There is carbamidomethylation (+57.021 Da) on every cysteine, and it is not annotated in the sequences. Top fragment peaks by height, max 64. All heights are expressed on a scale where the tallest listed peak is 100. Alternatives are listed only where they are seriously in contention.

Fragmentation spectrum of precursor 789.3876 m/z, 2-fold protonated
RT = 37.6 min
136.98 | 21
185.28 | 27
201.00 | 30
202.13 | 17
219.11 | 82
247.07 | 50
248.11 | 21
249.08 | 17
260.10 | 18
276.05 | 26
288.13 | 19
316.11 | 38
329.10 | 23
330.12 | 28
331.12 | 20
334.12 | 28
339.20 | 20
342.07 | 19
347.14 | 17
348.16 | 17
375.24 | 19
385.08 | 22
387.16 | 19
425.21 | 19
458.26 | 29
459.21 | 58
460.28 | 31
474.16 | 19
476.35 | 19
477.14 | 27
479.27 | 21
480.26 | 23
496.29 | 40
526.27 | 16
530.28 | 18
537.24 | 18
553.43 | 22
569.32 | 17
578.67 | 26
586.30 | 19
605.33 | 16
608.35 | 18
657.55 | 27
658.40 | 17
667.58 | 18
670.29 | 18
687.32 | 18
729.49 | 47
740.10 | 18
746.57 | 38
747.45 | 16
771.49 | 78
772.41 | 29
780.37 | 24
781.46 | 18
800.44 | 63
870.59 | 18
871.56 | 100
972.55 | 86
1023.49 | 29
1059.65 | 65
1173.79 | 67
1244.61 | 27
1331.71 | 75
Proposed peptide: VFSANSTAACTELAK[+8.0142]
Posterior probability: 99%
Molecular formula: C60[13C]6H108N16[15N]2O24S
Monoisotopic mass: 1576.7647 Da
Precursor mass error: -2.5 ppm
Explained intensity: 43%
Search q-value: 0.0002
Fragment matches:
| m/z | ion |
|---|---|
| 339.20 | y3 |
| 569.32 | y5 |
| 729.49 | y6 |
| 800.44 | y7 |
| 871.56 | y8 |
| 972.55 | y9 |
| 1059.65 | y10 |
| 530.28 | y10^2 |
| 1173.79 | y11 |
| 1244.61 | y12 |
| 1331.71 | y13 |
| 740.10 | y14^2 |
| 247.07 | b2 |
| 334.12 | b3 |
| 316.11 | b3-18 |
| 387.16 | b4-18 |
| 219.11 | a2 |
| 780.37 | parent-18^2 |

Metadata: The sample originates from Homo sapiens. Sample details: strain: HEK293 Flp-In T-REx; material: whole cell lysate; medium: SILAC DMEM high glucose with 10% dialyzed FBS; time: 72 h after siRNA transfection; silac mix: TRABD siRNA versus non-targeting siRNA. Peptides were produced with trypsin as the protease. Spectra were recorded on Orbitrap Ascend using HCD fragmentation. Low-resolution MS/MS; allow 0.5 m/z on fragment masses.